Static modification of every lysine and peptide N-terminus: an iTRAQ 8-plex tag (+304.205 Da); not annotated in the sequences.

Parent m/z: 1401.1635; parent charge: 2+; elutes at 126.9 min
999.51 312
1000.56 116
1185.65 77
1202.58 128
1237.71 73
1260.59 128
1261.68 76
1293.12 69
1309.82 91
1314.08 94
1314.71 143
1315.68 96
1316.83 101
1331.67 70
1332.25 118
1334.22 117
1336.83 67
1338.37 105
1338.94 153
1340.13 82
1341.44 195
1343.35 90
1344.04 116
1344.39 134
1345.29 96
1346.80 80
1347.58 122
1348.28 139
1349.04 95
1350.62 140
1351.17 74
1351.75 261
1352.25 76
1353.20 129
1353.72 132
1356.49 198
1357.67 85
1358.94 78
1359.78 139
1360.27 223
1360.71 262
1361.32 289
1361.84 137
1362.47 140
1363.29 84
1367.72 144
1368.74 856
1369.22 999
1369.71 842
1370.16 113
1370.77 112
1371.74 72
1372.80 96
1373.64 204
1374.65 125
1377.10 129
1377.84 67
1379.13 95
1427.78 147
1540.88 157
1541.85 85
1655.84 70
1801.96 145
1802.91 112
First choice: EQQNAFYEILN(deam)M(ox)PNLNEEQR
Confidence: low, 45%
Competing matches: EQQNAFYEILNM(ox)PNLN(deam)EEQR (very low, 10%); EQQNAFYEILNM(ox)PNLNEEQ(deam)R (very low, 5%); EQQNAFYEILNM(ox)PN(deam)LNEEQR (very low, 5%)
Positional isomers that this scan does not fully resolve.
Precursor neutral mass: 2800.312 Da
Annotation under the best match: 999.51 y8, 1000.56 y8 13C, 1185.65 b7, 1314.71 b8, 1315.68 b8 13C, 1427.78 b9, 1540.88 b10, 1541.85 b10 13C, 1655.84 b11

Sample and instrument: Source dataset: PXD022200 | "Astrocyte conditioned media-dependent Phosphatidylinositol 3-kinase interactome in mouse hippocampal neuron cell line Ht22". Sampled organism(s): Mus musculus. Recorded for this sample: strain: Ht22; material: cells; extract: PI3K p85 immunoprecipitate; mixed channels: astrocyte conditioned media x3, cell-free media x3, blocking-peptide negative control. Proteins were proteolysed with trypsin. For these measurements the instrument was Orbitrap Fusion and fragmentation was done by CID. Low-resolution MS/MS; allow 0.5 m/z on fragment masses.